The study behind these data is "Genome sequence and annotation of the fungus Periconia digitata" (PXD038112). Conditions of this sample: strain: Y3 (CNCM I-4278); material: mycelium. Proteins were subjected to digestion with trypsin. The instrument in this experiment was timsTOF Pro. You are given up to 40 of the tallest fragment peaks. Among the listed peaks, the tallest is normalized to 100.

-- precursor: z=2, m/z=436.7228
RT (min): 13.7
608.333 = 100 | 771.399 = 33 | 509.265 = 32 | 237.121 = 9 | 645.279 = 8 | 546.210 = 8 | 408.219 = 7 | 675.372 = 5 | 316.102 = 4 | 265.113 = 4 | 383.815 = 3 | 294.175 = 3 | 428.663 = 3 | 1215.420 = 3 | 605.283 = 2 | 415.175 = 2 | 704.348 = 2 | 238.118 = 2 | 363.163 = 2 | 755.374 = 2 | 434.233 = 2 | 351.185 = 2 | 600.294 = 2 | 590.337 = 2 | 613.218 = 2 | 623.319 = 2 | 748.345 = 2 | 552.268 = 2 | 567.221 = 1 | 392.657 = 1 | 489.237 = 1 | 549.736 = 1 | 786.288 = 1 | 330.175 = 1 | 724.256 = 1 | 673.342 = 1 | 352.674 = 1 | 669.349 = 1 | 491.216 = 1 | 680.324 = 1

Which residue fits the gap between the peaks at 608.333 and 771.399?
Taking the difference yields 163.066, in agreement with tyrosine (Y), residue mass 163.063.

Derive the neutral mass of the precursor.
A neutral mass of 871.431 Da follows from (m/z − 1.00728) × 2.

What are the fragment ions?
y6 at 608.333; y7 at 771.399; y5 at 509.265; a2 at 237.121; y4 at 408.219; b2 at 265.113; y2 at 294.175; int. TGGF at 363.163

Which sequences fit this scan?
- TYVTGGFK	99%

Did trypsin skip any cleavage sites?
Zero.